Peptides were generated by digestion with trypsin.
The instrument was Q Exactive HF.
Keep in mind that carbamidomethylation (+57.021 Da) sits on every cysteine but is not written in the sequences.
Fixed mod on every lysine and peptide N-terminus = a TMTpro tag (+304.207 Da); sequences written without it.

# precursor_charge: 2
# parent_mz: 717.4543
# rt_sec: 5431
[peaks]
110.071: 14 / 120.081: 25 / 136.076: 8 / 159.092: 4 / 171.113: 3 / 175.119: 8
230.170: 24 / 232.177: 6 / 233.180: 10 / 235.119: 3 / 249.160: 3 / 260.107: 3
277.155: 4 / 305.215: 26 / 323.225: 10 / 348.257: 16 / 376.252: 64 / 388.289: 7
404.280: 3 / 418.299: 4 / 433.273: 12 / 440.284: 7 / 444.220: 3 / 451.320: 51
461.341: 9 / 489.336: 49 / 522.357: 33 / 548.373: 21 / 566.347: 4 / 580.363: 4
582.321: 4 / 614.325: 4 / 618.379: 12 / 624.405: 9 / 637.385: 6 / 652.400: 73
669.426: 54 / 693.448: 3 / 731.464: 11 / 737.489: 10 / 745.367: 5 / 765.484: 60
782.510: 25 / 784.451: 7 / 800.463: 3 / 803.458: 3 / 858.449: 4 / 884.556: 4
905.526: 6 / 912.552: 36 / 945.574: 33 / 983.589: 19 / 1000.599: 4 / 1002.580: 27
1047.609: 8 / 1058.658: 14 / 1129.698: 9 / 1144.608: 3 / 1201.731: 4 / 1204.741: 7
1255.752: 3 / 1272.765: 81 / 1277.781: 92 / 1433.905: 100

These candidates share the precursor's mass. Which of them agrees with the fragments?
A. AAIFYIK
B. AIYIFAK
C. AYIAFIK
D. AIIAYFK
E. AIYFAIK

B; AIYIFAK.

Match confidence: high, 99%
Matched peaks: 120.081 [immonium F], 136.076 [immonium Y], 249.160 [internal IY-CO], 277.155 [internal IY], 305.215 [whole tag], 348.257 [a1+], 376.252 [b1+], 451.320 [y1+], 461.341 [a2+], 489.336 [b2+], 522.357 [y2+], 624.405 [a3+], 652.400 [b3+], 669.426 [y3+], 737.489 [a4+], 765.484 [b4+], 782.510 [y4+], 884.556 [a5+], 912.552 [b5+], 945.574 [y5+], 983.589 [b6+], 1058.658 [y6+], 1433.905 [p+]